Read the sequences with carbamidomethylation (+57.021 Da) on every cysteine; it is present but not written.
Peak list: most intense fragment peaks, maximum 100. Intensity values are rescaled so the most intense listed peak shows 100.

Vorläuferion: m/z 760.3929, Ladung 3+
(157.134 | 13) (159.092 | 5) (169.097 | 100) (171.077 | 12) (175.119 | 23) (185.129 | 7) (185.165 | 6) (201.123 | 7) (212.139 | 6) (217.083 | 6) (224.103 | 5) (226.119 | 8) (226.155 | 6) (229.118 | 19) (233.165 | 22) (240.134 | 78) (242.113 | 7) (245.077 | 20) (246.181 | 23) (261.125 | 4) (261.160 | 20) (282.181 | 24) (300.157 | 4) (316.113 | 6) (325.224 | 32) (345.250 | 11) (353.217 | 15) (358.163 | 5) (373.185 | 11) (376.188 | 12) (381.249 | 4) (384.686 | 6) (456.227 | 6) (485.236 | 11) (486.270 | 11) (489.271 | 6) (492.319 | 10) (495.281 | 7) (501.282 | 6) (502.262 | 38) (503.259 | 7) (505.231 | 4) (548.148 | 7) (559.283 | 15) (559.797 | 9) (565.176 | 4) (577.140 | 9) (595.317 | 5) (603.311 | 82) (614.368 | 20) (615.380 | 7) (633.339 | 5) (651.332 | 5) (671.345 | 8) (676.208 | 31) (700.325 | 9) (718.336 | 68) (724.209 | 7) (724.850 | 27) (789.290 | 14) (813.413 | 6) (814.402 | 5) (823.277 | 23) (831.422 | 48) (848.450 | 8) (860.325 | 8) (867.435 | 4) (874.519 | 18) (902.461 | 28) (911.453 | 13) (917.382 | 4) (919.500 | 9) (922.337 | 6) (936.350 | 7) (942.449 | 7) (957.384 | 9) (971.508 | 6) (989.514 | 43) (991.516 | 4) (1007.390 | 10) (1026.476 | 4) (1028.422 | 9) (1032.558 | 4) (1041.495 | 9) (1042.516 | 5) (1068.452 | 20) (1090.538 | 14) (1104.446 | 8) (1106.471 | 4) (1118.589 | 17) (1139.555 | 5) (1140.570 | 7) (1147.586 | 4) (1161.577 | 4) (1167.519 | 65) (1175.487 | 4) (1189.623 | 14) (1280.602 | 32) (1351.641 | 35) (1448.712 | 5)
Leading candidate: KPQFIFLDEATSALDTPTER 0.99
Mods: none
Mass error: +3.8 ppm
Share of listed intensity explained: 40%
Backbone bonds with an ion: 13 of 19
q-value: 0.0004
Stretches of unproven order: K1-P2, Q3-F4, F6-L7, T11-S12, P17-E19
Marked peaks:
| m/z | ion |
|---|---|
| 175.119 | y(1) +R |
| 502.262 | y(4) +PTE |
| 603.311 | y(5) +T |
| 718.336 | y(6) +D |
| 831.422 | y(7) +L |
| 902.461 | y(8) +A |
| 1090.538 | y(10) +TS |
| 1161.577 | y(11) +A |
| 226.155 | b(2) +KP |
| 501.282 | b(4) +QF |
| 614.368 | b(5) +I |
| 874.519 | b(7) +FL |
| 495.281 | b(8)^2 +D |
| 1118.589 | b(9) +E |
| 559.797 | b(9)^2 |
| 1189.623 | b(10) +A |
| 595.317 | b(10)^2 |
| 485.236 | y(4)-17 |
| 700.325 | y(6)-18 |
| 813.413 | y(7)-18 |
| 814.402 | y(7)-17 |
| 169.097 | b(3)-17^2 |
| 486.270 | b(8)-18^2 |
| 300.157 | internal ALD |
| 316.113 | internal DEA |
| 358.163 | internal LDE |
| 373.185 | internal PQF |
| 376.188 | internal FLD |
| 489.271 | internal IFLD |
| 505.231 | internal FLDE |
| 633.339 | internal PQFIF |

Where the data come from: Species listed for the study: Caenorhabditis elegans and Homo sapiens. The enzyme used for digestion was trypsin. Data were collected with HCD fragmentation on Q Exactive HF.